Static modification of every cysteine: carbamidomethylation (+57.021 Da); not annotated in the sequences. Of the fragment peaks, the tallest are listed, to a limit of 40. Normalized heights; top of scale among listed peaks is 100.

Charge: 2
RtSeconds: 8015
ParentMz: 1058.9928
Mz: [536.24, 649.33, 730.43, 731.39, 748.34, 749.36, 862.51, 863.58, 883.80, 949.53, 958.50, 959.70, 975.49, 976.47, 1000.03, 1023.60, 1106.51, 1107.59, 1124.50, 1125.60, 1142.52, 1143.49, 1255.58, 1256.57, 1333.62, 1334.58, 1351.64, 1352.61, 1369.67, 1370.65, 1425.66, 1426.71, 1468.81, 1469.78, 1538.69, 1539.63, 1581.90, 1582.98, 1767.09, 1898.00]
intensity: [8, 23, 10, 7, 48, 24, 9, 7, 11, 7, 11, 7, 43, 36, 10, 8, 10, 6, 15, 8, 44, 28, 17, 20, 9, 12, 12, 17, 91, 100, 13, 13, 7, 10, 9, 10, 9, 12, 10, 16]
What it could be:
- DEYQLVNIDDGYLNLMTT (90%)
Modified residues: none | Precursor error: +1.9 ppm | Bonds covered: 7 of 17 | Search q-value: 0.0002 | Observed mass: 2115.971 Da | Residues whose order the peaks leave open: D1-Q4, D9-Y12, N14-T18
Assignments:
b4	536.24
b5	649.33
b6-18	730.43
b6	748.34
b6 M+1	749.36
b7	862.51
b8-17	958.50
b8	975.49
y10-18	1124.50
y10-18 M+1	1125.60
y10	1142.52
y10 M+1	1143.49
y11	1255.58
y12-18	1351.64
y12-17	1352.61
y12	1369.67
b12	1425.66
b12 M+1	1426.71
y13	1468.81
b13	1538.69
b13 M+1	1539.63
y14	1581.90

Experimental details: Organism of origin: Schizosaccharomyces pombe OY26. Proteins were proteolysed with Asp-N. Note that the data were acquired on LTQ Orbitrap Elite with CID fragmentation. Fragment tolerance: 0.5 m/z.